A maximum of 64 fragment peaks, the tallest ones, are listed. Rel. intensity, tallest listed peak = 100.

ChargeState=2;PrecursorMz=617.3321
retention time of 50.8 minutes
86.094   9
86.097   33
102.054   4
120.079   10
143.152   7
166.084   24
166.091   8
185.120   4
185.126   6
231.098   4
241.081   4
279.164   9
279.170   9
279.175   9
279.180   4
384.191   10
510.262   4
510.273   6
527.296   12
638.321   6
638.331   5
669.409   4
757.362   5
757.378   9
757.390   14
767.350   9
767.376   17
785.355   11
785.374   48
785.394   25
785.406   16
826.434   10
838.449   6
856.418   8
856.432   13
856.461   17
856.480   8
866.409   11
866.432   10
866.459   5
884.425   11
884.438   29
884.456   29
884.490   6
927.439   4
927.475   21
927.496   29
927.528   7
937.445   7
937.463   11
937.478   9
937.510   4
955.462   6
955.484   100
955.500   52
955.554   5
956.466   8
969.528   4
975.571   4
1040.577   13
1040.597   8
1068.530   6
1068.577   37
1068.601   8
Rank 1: EELRQEVALF (0.99)
Calculated mass: 1232.6401 Da
Explained intensity: 45%
Bonds covered: 5 of 9
Protein match: Acetoacetyl-CoA synthetase (AACS, Q86V21)
Organism: Homo sapiens
Peak annotations: imm L/I 86.097, a(1) 102.054, imm F 120.079, y(1) 166.084, a(2) 231.098, b(2)-H2O 241.081, y(2) 279.170, b(6)-H2O(2+) 384.191, b(4)-H2O 510.262, int(ELRQ) 527.296, b(5)-H2O 638.321, b(6)-H2O 767.376, b(6) 785.374, b(7)-H2O 866.432, b(7) 884.456, b(8)-H2O 937.478, b(8) 955.484, y(8) 975.571, a(9) 1040.577, b(9) 1068.577

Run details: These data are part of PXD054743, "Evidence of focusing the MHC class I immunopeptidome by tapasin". The biological source of the sample is Homo sapiens. The sample: strain: LCL 721.220; material: B-lymphoblast cell line; genotype: HLA-B*44:05 with tapasin; extract: MHC class I immunoaffinity purified peptides, acid eluted; fraction: 4. Peptides analyzed as is, no protease digest. The mass spectrometer used for acquisition was TripleTOF 5600.